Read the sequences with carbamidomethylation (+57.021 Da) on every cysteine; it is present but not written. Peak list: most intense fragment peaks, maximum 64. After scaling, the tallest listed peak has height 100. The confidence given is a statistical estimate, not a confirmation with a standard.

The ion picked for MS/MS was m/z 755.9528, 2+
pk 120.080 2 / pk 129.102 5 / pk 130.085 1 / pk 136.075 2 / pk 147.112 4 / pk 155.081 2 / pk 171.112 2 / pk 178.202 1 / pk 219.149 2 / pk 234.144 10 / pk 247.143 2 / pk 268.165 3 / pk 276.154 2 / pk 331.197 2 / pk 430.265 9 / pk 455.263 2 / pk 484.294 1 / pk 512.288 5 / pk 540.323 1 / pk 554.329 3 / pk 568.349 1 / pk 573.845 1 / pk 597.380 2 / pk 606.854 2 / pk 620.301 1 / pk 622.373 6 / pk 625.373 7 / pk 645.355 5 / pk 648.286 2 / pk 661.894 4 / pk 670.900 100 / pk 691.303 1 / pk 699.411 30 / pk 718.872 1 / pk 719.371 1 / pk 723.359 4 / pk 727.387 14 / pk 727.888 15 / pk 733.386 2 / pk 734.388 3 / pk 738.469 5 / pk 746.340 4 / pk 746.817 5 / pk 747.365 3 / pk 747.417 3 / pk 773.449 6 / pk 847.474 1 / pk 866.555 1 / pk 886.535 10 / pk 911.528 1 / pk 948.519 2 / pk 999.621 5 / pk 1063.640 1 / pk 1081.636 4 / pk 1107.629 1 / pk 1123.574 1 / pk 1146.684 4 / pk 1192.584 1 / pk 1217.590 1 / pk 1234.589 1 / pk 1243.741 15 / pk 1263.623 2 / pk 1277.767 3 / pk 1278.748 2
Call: IGPPFIIKSQPVSK
Confidence: 99%
PTMs: none | Precursor error: -0.6 ppm | Intensity explained: 72% | Stretches of unproven order: S9-Q10, P11-V12
Fragment assignments:
* 120.080 = immonium F
* 129.102 = y1-H2O
* 130.085 = y1-NH3
* 147.112 = y1
* 155.081 = internal GP
* 171.112 = b2
* 234.144 = y2
* 268.165 = b3
* 430.265 = y4
* 455.263 = internal PPFI
* 484.294 = a5
* 512.288 = b5
* 568.349 = internal PPFII
* 573.845 = y10^2
* 622.373 = y11^2
* 625.373 = b6
* 645.355 = y6
* 661.894 = y12-H2O^2
* 670.900 = y12^2
* 699.411 = y13^2
* 773.449 = y7
* 866.555 = b8
* 886.535 = y8
* 999.621 = y9
* 1063.640 = b10-H2O
* 1081.636 = b10
* 1146.684 = y10
* 1243.741 = y11
* 1277.767 = b12

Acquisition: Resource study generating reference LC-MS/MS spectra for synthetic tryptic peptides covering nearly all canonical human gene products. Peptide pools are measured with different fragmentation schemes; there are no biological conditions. Sample conditions: run type: standard. The peptide ions were fragmented by HCD. The peptides are synthetic standards.